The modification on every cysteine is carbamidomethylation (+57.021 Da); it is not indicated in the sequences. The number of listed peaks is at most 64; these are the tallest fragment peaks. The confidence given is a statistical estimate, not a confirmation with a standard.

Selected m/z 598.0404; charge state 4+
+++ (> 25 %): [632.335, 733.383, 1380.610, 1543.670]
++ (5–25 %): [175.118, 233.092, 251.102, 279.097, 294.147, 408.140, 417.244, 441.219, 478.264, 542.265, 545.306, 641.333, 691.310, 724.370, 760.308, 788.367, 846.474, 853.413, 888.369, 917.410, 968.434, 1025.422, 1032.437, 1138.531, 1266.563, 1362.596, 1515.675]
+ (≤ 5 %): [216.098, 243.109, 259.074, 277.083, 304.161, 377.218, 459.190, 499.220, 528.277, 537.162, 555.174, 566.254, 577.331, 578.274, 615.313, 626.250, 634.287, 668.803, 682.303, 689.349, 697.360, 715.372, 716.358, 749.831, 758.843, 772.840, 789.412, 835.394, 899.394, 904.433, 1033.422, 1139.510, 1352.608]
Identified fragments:
m/z 175.12: y1 +R
m/z 304.16: y2 +E
m/z 417.24: y3 +L
m/z 545.31: y4 +Q
m/z 632.34: y5 +S
m/z 733.38: y6 +T
m/z 846.47: y7 +I
m/z 760.31: b6
m/z 888.37: b7 +Q
m/z 1025.42: b8 +H
m/z 1266.56: b10 +LQ
m/z 1380.61: b11 +N
m/z 1543.67: b12 +Y
m/z 528.28: y4-NH3
m/z 615.31: y5-NH3
m/z 715.37: y6-H2O
m/z 716.36: y6-NH3
m/z 1362.60: b11-H2O
m/z 682.30: b11-NH3²⁺
m/z 1352.61: a11
m/z 1515.68: a12
m/z 216.10: int SQ
m/z 243.11: int QN
First choice: EREETDQHLQNYITSQLER
Posterior probability: 99%
Formula: C99H157N31O38; Bonds covered: 12 of 18; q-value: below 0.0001; Protein match: Mannosyl-oligosaccharide glucosidase (SMACR_02453, A0A8S8ZVH8); Residues: 1002-1020; Neutral mass: 2388.132 Da; Order not shown by the fragments: E1-D6, L9-Q10
Probable second peptide in the scan: YDEM[+15.9949]VTFM[+15.9949]K, charge 2, m/z 598.25; its peaks: b2 279.10, y2 294.15, b3 408.14, y4 542.27, b4 555.17, y5 641.33, y6 788.37, y7 917.41, y8 1032.44

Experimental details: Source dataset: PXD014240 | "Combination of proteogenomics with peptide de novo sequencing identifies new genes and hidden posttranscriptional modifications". Origin (species): Sordaria macrospora. The sample: strain: R19027 (wild type); genotype: wild type; genome: PRJNA391581; material: mycelium; time: 7 days; medium: BMM liquid medium; method: trypsin digestion, pH 8. For digestion, trypsin was used.